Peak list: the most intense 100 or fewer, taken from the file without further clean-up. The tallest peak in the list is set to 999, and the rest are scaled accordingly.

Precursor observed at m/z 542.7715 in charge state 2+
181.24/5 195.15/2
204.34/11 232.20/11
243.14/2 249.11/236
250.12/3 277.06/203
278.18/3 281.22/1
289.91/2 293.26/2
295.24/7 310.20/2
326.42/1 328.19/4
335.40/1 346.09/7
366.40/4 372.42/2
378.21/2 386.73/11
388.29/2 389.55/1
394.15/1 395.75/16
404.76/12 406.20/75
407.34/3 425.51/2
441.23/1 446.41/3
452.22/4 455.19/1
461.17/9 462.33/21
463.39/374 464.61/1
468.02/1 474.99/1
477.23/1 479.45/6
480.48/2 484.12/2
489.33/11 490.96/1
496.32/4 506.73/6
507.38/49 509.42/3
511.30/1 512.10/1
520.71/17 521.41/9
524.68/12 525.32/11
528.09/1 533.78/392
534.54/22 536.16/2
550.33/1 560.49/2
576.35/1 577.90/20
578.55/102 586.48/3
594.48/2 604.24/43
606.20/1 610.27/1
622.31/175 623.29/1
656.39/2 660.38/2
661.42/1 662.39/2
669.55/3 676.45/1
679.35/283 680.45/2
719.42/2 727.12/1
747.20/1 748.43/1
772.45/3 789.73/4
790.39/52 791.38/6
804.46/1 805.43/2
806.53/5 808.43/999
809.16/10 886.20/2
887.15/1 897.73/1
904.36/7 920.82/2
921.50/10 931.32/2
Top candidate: YIETDPANR[Label:13C(6)]
How sure: 0.99
Modified residues: a heavy SILAC label on R9 | Molecular formula: C40[13C]6H71N13O17 | Calculated mass: 1083.5292 Da | Bonds covered: 4 of 8 | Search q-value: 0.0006 | Neutral mass: 1083.528 Da | Order not fixed by the main ion series: Y1-I2, P6-R9
Fragment assignments:
- 249.11: a2
- 277.06: b2
- 406.20: b3
- 407.34: b3 iso1
- 463.39: y4
- 507.38: b4
- 533.78: precursor-H2O++
- 578.55: y5
- 604.24: b5-H2O
- 622.31: b5
- 623.29: b5 iso1
- 679.35: y6
- 680.45: y6 iso1
- 808.43: y7

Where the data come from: The sample originates from Mus musculus. Sample details: strain: TtT/GF; material: cultured cells; silac mix: vehicle (light) and SB431542 TGFβ receptor I inhibitor (heavy); fraction: fraction 2. The protein sample was treated with trypsin for digestion. The spectra were recorded on LTQ Orbitrap. Fragments were measured at unit resolution, so match them within 0.5 m/z.